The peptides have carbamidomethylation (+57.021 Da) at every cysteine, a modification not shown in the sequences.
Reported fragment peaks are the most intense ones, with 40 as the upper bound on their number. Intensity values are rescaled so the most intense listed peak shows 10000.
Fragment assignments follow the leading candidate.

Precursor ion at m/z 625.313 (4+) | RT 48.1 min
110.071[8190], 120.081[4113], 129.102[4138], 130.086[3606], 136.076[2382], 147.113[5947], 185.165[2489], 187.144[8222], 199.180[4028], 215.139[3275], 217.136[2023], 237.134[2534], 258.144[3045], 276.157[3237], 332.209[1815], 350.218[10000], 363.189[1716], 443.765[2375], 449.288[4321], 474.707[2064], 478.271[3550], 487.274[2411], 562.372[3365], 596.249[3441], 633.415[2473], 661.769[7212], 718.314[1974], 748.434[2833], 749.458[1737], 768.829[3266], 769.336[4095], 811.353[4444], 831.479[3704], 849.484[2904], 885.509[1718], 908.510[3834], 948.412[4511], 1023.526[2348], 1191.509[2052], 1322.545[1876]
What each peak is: 110.071 imm(H), 129.102 y_1-H2O, 130.086 y_1-NH3, 136.076 imm(Y), 147.113 y_1, 185.165 a_2, 187.144 internal TL-CO, 215.139 internal TL, 237.134 internal HV, 258.144 y_2-H2O, 276.157 y_2, 332.209 b_3-H2O, 350.218 b_3, 449.288 b_4, 474.707 y_8²⁺, 562.372 b_5, 596.249 y_10²⁺, 633.415 b_6, 661.769 y_11²⁺, 718.314 y_12²⁺, 748.434 b_7, 768.829 y_13²⁺, 769.336 y_13²⁺+i, 811.353 y_7, 831.479 b_8-H2O, 849.484 b_8, 948.412 y_8, 1191.509 y_10, 1322.545 y_11
Peptide: VLHVLADTLTLMNEHGYGEEEK (prob. 0.99)
Molecular formula: C109H172N28O37S
Calculated monoisotopic mass: 2497.2159 Da
Intensity explained: 79%
Bonds covered: 14 of 21
Observed mass: 2497.223 Da

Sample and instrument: Fragmentation by HCD. Source: synthetic peptides.